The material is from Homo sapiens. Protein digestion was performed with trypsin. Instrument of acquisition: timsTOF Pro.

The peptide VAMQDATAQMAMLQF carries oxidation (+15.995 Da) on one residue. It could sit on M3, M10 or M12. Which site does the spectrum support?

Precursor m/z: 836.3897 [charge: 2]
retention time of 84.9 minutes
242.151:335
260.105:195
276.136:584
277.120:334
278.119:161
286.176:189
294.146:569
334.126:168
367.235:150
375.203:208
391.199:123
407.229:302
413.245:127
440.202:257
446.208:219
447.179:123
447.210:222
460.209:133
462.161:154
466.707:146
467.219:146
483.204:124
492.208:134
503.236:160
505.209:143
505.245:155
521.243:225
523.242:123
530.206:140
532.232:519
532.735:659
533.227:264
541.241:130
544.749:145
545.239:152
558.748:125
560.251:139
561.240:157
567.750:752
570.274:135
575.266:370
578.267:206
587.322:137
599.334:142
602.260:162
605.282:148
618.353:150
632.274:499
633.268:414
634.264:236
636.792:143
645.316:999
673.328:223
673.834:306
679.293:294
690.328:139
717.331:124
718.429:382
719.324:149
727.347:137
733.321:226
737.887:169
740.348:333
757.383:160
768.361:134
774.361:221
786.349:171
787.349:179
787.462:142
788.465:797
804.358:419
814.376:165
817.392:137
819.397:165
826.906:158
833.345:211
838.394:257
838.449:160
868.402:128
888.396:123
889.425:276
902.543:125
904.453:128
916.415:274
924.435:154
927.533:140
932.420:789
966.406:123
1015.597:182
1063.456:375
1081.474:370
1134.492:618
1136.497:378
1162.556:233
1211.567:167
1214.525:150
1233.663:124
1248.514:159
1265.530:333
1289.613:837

The observation of b6 at 632.274, b8 at 804.358 and b9 at 932.420 is consistent with M3 and inconsistent with M10. The signal assigned to b6 at 632.274, b9 at 932.420 and b11 at 1134.492 is compatible with M3 and not with M12. The modification is on M3: VAM[Oxidation]QDATAQMAMLQF.

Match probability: 0.99
Labelled peaks:
276.136 y2-H2O
277.120 y2-NH3
294.146 y2
334.126 internal MAM
407.229 y3
446.208 b4
447.210 internal MAML
521.243 y4-NH3
561.240 b5
632.274 b6
733.321 b7
740.348 y6
786.349 b8-H2O
804.358 b8
868.402 y7
932.420 b9
1063.456 b10
1134.492 b11
1248.514 b12-NH3
1265.530 b12